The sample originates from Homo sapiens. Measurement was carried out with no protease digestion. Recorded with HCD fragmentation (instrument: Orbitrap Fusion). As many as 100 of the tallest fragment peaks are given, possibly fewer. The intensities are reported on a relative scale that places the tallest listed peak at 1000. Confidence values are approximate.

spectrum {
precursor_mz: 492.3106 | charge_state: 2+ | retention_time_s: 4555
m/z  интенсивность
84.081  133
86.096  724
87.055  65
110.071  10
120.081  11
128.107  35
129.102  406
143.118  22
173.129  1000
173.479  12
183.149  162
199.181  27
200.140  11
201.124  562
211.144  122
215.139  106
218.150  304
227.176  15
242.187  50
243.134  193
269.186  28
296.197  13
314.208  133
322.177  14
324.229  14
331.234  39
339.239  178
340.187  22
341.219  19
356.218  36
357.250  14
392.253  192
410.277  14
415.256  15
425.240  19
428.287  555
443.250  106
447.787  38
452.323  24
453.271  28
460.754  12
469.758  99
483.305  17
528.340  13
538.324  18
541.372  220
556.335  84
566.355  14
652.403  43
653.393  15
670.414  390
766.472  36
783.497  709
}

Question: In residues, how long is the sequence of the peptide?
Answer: Number of residues: 9.

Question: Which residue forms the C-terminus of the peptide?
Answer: It is alanine (A).

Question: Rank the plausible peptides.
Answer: SLIEIPLKA - firm

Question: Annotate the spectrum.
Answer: y2 (218.150) | y3 (331.234) | y4 (428.287) | y5 (541.372) | y6 (670.414) | y7 (783.497) | y7++ (392.253) | b2 (201.124) | b3 (314.208) | b4 (443.250) | b5 (556.335) | b6 (653.393) | b7 (766.472) | b8++ (447.787) | y2-H2O (200.140) | y4-H2O (410.277) | y6-H2O (652.403) | b3-H2O (296.197) | b4-H2O (425.240) | b5-H2O (538.324) | a2 (173.129) | a4 (415.256) | a5 (528.340) | precursor-H2O++ (483.305) | internal-IP-CO (183.149) | internal-LI-CO (199.181) | internal-IP (211.144) | internal-IE-CO (215.139) | internal-LI (227.176) | internal-LK (242.187) | internal-IE (243.134) | internal-EIP-H2O (322.177) | internal-IPL (324.229) | internal-PLK (339.239) | internal-EIP (340.187) | internal-LIE (356.218) | internal-IPLK (452.323) | internal-IEIP (453.271) | imm K-NH3 (84.081) | imm L/I (86.096)